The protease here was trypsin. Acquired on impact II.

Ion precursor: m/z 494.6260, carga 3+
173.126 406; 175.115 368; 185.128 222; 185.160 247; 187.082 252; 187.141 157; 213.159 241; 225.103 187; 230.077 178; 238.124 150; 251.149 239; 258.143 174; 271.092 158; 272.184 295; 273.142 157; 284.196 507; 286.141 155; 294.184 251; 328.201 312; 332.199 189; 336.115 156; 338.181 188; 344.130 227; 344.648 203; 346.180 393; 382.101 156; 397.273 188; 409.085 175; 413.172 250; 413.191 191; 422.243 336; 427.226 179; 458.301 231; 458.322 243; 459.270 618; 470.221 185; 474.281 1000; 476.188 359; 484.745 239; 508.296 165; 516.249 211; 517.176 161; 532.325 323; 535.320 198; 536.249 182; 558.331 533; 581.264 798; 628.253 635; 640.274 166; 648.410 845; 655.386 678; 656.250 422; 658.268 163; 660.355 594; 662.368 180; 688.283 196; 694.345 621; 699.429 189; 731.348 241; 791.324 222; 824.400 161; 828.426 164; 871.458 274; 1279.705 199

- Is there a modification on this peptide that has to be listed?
  No, none.

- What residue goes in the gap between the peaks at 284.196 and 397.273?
  The distance between the peaks is 113.077, which fits the residue mass of leucine or isoleucine (L/I), 113.084.

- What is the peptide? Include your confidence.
  1. ALVITIDTPVLGNR	near certain, 99%

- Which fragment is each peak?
  346.180 y3; 459.270 y4; 558.331 y5; 655.386 y6; 328.201 y6^2; 871.458 y8; 185.128 b2; 284.196 b3; 397.273 b4; 427.226 y8-H2O^2

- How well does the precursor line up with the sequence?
  From the calculated m/z, 494.6277, an error of -3.5 ppm follows.

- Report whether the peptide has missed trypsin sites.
  Count: 0.

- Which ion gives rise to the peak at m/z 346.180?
  m/z: 346.180 | Ion: y3 | Description: the last 3 residues (GNR), charge 1+